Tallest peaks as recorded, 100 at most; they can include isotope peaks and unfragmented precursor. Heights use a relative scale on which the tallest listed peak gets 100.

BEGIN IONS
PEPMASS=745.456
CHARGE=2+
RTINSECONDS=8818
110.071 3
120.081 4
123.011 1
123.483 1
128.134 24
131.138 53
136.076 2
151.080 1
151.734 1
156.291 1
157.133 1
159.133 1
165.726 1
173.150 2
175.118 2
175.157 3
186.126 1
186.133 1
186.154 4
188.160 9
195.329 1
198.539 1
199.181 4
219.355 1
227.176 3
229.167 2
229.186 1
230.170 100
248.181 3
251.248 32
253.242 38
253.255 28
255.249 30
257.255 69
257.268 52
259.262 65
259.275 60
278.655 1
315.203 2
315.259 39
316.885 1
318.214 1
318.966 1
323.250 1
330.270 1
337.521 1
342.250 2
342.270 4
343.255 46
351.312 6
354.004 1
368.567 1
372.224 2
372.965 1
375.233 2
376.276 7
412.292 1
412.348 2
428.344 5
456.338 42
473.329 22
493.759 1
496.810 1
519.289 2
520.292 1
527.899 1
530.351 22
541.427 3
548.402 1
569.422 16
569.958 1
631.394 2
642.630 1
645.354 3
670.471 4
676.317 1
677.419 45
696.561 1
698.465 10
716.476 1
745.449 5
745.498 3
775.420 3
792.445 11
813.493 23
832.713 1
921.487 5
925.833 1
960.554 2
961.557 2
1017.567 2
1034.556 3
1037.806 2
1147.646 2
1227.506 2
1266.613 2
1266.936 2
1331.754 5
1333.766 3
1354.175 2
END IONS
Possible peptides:
* (tmt)-ILIEN(deam)FGPK(tmt), firm
Elemental formula: C65[13C]8H118N12[15N]2O18
From protein: Vitellogenin domain-containing protein (MGAL_10B068583, A0A8B6DJL7)
Location: 564-572
Protein's organism: Mytilus galloprovincialis
Order not shown by the fragments: none
Fragment annotation: 376.276 y1 | 473.329 y2 | 530.351 y3 | 677.419 y4 | 792.445 y5 | 921.487 y6 | 1147.646 y8 | 343.255 b1 | 456.338 b2 | 569.422 b3 | 698.465 b4 | 813.493 b5 | 960.554 b6 | 775.420 y5-NH3 | 315.259 a1 | 428.344 a2 | 541.427 a3 | 670.471 a4 | 120.081 imm(F) | 230.170 tag ion | 128.134 tag reporter | 131.138 tag reporter | 961.557 b6 13C

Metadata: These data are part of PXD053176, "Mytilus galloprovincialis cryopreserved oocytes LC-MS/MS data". Sample: Mytilus galloprovincialis. Experimental condition: material: oocytes; multiplexed conditions: seawater control, DMSO 1.5 M, ethylene glycol 1.5 M, each cryoprotectant with flash freezing or monitored slow freezing; fraction: 6. Protease for the digest: trypsin. The instrument was LTQ Orbitrap Elite.